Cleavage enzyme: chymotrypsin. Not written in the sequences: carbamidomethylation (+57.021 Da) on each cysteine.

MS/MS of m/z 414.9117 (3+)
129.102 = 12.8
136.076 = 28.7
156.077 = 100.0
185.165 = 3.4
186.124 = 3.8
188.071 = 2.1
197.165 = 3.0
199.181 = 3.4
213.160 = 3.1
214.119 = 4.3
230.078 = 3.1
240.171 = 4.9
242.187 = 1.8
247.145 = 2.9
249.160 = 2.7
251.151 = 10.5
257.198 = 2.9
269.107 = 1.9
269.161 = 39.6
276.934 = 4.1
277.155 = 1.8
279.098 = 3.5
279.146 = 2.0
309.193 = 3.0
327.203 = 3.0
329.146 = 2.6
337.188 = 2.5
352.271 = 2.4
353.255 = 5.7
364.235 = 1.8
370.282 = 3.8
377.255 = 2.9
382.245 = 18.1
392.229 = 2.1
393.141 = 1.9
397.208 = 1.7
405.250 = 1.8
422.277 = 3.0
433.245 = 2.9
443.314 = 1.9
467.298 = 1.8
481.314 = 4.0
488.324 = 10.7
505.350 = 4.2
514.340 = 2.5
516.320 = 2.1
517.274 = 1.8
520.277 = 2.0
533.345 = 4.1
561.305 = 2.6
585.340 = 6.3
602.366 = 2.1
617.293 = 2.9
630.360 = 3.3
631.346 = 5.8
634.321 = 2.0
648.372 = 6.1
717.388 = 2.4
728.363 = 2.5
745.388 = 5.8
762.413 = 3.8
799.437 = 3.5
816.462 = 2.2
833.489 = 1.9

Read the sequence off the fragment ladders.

Given a precursor m/z of 414.9117 and a charge of 3+, the neutral mass equals 1241.713 Da.

y series, C-terminal end first, starting from the mass of water plus a proton (19.018):
y1 156.077: +137.059 = H
y2 269.161: +113.084 = L/I
y3 382.245: +113.084 = L/I
y4 481.314: +99.069 = V
Between the last y ion and the whole peptide (MH+): 761.41 = an unassigned stretch

b series, N-terminal end first, starting from the mass of a proton (1.007):
b2 257.198: +256.191 = maybe K + K
b3 370.282: +113.084 = L/I
b4 533.345: +163.063 = Y
b5 648.372: +115.027 = D
b6 762.413: +114.041 = N

Sequence with mass gaps: <gap 256.191>LYDNVLLH. I and L are not distinguished.

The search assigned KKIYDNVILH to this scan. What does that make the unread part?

- KK: calculated 256.190, observed 256.191
Calculated mass 1241.713 Da; observed 1241.713 Da.

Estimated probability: 99%
Peaks accounted for: 156.077 (y1), 269.161 (y2), 382.245 (y3), 481.314 (y4), 257.198 (b2), 129.102 (b2²⁺), 370.282 (b3), 533.345 (b4), 648.372 (b5), 762.413 (b6), 251.151 (y2-H2O), 364.235 (y3-H2O), 240.171 (b2-NH3), 352.271 (b3-H2O), 353.255 (b3-NH3), 516.320 (b4-NH3), 630.360 (b5-H2O), 631.346 (b5-NH3), 745.388 (b6-NH3), 505.350 (a4), 185.165 (int VI-CO), 186.124 (int NV-CO), 213.160 (int VI), 214.119 (int NV), 230.078 (int DN), 242.187 (int KI), 249.160 (int IY-CO), 277.155 (int IY), 279.098 (int YD), 327.203 (int NVI), 329.146 (int DNV), 393.141 (int YDN), 405.250 (int KIY), 520.277 (int KIYD), 136.076 (Imm-Y)